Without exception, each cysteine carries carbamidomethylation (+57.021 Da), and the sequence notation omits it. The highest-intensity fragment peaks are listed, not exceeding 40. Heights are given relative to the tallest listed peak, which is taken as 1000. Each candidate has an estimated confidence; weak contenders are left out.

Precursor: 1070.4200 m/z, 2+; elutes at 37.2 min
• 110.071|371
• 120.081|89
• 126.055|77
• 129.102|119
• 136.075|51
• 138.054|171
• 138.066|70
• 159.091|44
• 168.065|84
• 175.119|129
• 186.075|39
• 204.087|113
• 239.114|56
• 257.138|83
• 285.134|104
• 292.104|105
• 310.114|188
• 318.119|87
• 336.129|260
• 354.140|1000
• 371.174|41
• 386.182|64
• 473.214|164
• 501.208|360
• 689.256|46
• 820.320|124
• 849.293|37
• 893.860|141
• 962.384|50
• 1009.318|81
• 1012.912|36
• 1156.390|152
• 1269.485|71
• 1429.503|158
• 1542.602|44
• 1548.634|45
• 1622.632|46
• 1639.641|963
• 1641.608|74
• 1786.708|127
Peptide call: DTHFPICIFCCGCCHR
Probability correct: 90%
Could also be: none
Calculated mass: 2138.8365 Da | Matched intensity: 79% | Bonds covered: 12 of 15 | Source protein: Hepcidin (HAMP, P81172) | Protein's organism: Homo sapiens | Observed mass: 2138.825 Da | Order not fixed by the main ion series: G12-H15
Annotated peaks:
- imm H, 110.071
- imm F, 120.081
- y(1), 175.119
- int TH, 239.114
- int HF-CO, 257.138
- int HF, 285.134
- b(3)-H2O, 336.129
- b(3), 354.140
- int PIC, 371.174
- int THF, 386.182
- a(4), 473.214
- b(4), 501.208
- y(5), 689.256
- y(12) 2+, 820.320
- y(6), 849.293
- y(13) 2+, 893.860
- y(14) 2+, 962.384
- y(7), 1009.318
- y(15) 2+, 1012.912
- y(8), 1156.390
- y(9), 1269.485
- y(10), 1429.503
- y(11), 1542.602
- y(12)-NH3, 1622.632
- y(12), 1639.641
- y(13), 1786.708

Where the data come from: The origin of the sample is Homo sapiens. Sample conditions: material: urine; clinical group: healthy; extract: protein fraction (ultrafiltration retentate, digested); fraction: fraction 7-9; method: LC-MS/MS, Q Exactive. Method used for fragmentation: HCD.